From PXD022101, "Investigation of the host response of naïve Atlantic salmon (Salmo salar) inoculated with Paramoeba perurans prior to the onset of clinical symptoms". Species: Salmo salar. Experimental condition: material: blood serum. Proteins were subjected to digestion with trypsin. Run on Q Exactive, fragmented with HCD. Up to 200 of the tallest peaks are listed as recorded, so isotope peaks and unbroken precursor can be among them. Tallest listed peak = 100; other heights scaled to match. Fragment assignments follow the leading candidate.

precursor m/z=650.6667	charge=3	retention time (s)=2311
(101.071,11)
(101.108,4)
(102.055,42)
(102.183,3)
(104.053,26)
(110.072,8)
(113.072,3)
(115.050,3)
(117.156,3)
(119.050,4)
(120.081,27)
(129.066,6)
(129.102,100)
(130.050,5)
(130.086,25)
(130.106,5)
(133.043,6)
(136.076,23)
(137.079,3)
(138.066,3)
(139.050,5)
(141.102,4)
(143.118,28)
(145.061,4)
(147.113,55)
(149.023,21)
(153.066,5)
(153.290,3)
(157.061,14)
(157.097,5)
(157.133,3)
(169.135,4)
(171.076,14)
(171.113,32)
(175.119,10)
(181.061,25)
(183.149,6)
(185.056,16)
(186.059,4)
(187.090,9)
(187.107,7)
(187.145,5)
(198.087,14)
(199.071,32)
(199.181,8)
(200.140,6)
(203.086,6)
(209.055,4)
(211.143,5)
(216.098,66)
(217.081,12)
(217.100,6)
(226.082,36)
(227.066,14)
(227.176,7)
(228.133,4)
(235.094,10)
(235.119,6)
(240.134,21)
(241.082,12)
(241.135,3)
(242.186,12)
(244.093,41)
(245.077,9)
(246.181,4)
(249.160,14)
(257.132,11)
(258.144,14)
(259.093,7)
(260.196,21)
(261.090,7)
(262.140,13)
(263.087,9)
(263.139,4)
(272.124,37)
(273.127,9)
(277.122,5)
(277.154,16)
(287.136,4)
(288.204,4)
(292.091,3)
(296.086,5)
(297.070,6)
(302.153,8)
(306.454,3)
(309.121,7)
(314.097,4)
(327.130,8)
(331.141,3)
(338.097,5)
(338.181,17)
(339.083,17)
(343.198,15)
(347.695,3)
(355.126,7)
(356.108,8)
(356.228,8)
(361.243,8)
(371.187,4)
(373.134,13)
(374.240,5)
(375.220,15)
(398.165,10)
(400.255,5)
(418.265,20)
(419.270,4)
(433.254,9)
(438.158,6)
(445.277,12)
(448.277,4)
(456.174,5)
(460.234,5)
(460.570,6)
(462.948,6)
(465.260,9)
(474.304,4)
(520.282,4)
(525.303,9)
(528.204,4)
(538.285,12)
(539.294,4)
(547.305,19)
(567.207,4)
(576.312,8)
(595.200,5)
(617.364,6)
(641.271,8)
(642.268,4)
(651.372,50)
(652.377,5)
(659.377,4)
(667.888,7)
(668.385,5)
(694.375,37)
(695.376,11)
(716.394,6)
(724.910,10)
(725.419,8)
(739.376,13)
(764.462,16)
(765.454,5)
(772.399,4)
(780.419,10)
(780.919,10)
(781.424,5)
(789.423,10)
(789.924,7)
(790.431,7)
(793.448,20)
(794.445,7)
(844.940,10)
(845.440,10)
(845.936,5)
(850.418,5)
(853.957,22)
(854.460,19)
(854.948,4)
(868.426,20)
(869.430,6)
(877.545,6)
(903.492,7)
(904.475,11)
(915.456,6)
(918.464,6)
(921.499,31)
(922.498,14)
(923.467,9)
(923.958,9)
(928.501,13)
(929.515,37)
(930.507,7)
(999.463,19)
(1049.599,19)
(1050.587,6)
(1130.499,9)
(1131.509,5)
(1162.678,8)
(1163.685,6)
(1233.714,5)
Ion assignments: 147.113 is y1 +K, 260.196 is y2 +L, 361.243 is y3 +T, 418.265 is y4 +G, 547.305 is y5 +E, 694.375 is y6 +F, 347.695 is y6 2+, 793.448 is y7 +V, 921.499 is y8 +Q, 1049.599 is y9 +K, 525.303 is y9 2+, 1162.678 is y10 +L, 1233.714 is y11 +A, 617.364 is y11 2+, 667.888 is y12 2+ +T, 724.910 is y13 2+ +N, 789.423 is y14 2+ +E, 853.957 is y15 2+ +E, 918.464 is y16 2+ +E, 244.093 is b2 +NE, 373.134 is b3 +E, 129.102 is y1-H2O, 130.086 is y1-NH3, 242.186 is y2-H2O, 400.255 is y4-H2O, 903.492 is y8-H2O, 904.475 is y8-NH3, 659.377 is y12-NH3 2+, 716.394 is y13-NH3 2+, 780.419 is y14-H2O 2+, 844.940 is y15-H2O 2+, 226.082 is b2-H2O, 227.066 is b2-NH3, 355.126 is b3-H2O, 356.108 is b3-NH3, 216.098 is a2, 287.136 is NTA internal, 356.228 is KQV internal, 101.071 is immonium Q, 101.108 is immonium K, 102.055 is immonium E, 120.081 is immonium F, 130.106 is y1-H2O isotope, 217.100 is a2 isotope, 419.270 is y4 isotope, 668.385 is y12 2+ isotope, 695.376 is y6 isotope, 780.919 is y14-H2O 2+ isotope, 781.424 is y14-H2O 2+ 2nd isotope, 789.924 is y14 2+ isotope, 790.431 is y14 2+ 2nd isotope, 794.445 is y7 isotope, 845.440 is y15-H2O 2+ isotope, 845.936 is y15-H2O 2+ 2nd isotope, 854.460 is y15 2+ isotope, 922.498 is y8 isotope, 1163.685 is y10 isotope
What it could be:
* NEEENTALKQVFEGTLK	confident
Chemical formula: C84H136N22O31
Precursor error: +2.1 ppm
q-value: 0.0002
Order taken from the database: none
Probably co-isolated: VAMMEYMAQVK, 2+, precursor 650.81. Ions: 171.113 is b2, 246.181 is y2, 302.153 is b3, 374.240 is y3, 445.277 is y4, 576.312 is y5, 739.376 is y6, 868.426 is y7, 999.463 is y8, 1130.499 is y9